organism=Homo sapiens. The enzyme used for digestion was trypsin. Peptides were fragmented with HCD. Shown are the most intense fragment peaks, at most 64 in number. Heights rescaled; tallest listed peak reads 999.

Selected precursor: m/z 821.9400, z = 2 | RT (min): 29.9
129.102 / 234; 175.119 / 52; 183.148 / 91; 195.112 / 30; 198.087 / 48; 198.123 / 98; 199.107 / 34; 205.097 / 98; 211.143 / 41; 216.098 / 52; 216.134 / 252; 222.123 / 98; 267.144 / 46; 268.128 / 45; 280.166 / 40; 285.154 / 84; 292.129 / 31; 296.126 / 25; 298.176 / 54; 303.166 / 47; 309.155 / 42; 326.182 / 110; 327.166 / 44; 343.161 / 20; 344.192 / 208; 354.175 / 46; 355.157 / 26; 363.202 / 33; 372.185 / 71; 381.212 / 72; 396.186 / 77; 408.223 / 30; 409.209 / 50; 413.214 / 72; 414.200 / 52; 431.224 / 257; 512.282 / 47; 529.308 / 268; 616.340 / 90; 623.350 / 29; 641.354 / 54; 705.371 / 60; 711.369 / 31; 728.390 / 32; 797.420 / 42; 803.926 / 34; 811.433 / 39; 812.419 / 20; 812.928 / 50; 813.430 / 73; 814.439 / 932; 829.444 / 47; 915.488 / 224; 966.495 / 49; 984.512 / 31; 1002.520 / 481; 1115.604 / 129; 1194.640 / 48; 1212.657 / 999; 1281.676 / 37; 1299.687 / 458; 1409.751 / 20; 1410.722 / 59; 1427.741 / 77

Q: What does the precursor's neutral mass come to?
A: That works out to 1641.865 Da: (m/z − 1.00728) × 2.

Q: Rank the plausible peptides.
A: SKQSPISTPTSPGSLR
Probability correct: 99%

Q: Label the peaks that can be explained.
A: 1212.657 is y12 | 814.439 is y8 | 1002.520 is y10 | 1299.687 is y13 | 529.308 is y5 | 431.224 is b4 | 216.134 is b2 | 915.488 is y9 | 344.192 is b3 | 1115.604 is y11 | 326.182 is b3-H2O | 198.123 is b2-H2O | 183.148 is internal-PI-CO | 616.340 is y6 | 1427.741 is y14 | 813.430 is p-NH3++ | 413.214 is b4-H2O | 705.371 is y14-H2O++ | 1410.722 is y14-NH3 | 298.176 is internal-SPI | 641.354 is b6 | 216.098 is internal-QS | 175.119 is y1 | 414.200 is b4-NH3 | 812.928 is p-H2O++ | 198.087 is internal-QS-H2O | 1194.640 is y12-H2O | 512.282 is y5-NH3 | 829.444 is b8 | 327.166 is b3-NH3 | 797.420 is y8-NH3 | 211.143 is internal-PI | 280.166 is internal-SPI-H2O | 811.433 is b8-H2O | 1281.676 is y13-H2O | 199.107 is b2-NH3 | 728.390 is b7 | 984.512 is y10-H2O | 711.369 is b7-NH3 | 623.350 is b6-H2O | 343.161 is internal-TSPG | 812.419 is b8-NH3

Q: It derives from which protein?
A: Neuronal migration protein doublecortin (DCX, O43602), residues 329 to 344.

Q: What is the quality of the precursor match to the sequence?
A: The theoretical m/z is 821.9416, which gives an error of -1.9 ppm.

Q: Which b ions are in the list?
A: b2, b3, b4, b6, b7 and b8.

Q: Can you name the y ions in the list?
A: y1, y5, y6, y8, y9, y10, y11, y12, y13 and y14.